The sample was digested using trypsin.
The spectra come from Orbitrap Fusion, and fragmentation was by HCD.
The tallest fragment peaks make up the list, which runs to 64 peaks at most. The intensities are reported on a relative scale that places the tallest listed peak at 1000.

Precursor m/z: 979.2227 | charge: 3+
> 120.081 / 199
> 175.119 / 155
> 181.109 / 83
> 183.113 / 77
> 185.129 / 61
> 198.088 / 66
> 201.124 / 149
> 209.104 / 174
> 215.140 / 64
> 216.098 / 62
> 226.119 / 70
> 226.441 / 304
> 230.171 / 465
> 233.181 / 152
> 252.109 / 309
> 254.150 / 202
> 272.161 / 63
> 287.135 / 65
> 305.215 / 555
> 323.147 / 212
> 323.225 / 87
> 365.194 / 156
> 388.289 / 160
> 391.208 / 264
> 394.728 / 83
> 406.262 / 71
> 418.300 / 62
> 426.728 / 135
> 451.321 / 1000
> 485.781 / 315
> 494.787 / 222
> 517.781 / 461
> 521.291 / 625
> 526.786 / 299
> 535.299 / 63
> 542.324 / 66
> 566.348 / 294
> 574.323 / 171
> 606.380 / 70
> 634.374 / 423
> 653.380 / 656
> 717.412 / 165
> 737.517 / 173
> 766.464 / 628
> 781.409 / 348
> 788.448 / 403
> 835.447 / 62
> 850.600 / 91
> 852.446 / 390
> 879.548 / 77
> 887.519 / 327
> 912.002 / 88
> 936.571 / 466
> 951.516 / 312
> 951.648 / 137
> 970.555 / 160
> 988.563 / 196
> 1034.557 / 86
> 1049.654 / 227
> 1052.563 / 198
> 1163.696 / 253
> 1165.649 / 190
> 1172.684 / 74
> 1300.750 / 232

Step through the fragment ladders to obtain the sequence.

A precursor at m/z 979.2227 with charge 3+ means a neutral mass of 2934.646 Da.

With water plus a proton (19.018) as the starting point, the y ladder from the C-terminus reads:
y1 451.321: +432.303 = K(+304.21)
y2 566.348: +115.027 = D
y3 653.380: +87.032 = S
y4 766.464: +113.084 = L/I
y5 879.548: +113.084 = L/I
y6 936.571: +57.023 = G
y7 1049.654: +113.083 = L/I
y8 1163.696: +114.042 = N
y9 1300.750: +137.054 = H
Remainder from the last y ion to MH+: 1634.90 = a stretch that the mass alone does not identify

The b ladder begins at 1.007 (a proton) and is read from the N-terminus:
b1 406.262: +405.255 = T with the terminal +304.21
b2 521.291: +115.029 = D
b3 634.374: +113.083 = L/I
b4 781.409: +147.035 = M(+15.99)
b5 852.446: +71.037 = A
b6 951.516: +99.070 = V
b7 1052.563: +101.047 = T
b8 1165.649: +113.086 = L/I

The complement of y 1300.750 lies 470.26 from b 1165.649: a stretch that the mass alone does not identify

So far the sequence reads [TMTpro]-TDLM[Oxidation]AVTL<470.26>HNLGLLSDK[TMTpro], with masses in place of the unread parts. Mass does not tell L from I, so L stands for either.

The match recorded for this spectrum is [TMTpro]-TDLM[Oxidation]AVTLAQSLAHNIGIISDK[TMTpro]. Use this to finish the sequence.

470.26: AQSLA, 470.249 by calculation
Calculated mass 2934.635 Da; observed 2934.646 Da.

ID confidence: firm, 99%
Identified fragments: 451.321 is y1, 566.348 is y2, 653.380 is y3, 766.464 is y4, 879.548 is y5, 936.571 is y6, 1049.654 is y7, 1163.696 is y8, 1300.750 is y9, 406.262 is b1, 521.291 is b2, 634.374 is b3, 781.409 is b4, 852.446 is b5, 951.516 is b6, 1052.563 is b7, 1165.649 is b8, 717.412 is b4-CH4SO, 788.448 is b5-CH4SO, 887.519 is b6-CH4SO, 988.563 is b7-CH4SO, 1034.557 is b7-H2O, 1172.684 is b9-CH4SO, 606.380 is a3, 181.109 is int AH-CO, 183.113 is int VT-H2O, 185.129 is int LA, 198.088 is int QS-H2O, 201.124 is int VT, 209.104 is int AH, 215.140 is int TL, 216.098 is int QS, 252.109 is int HN, 254.150 is int AVT-H2O, 272.161 is int AVT, 287.135 is int AQS, 323.147 is int AHN, 365.194 is int HNI, 305.215 is tag ion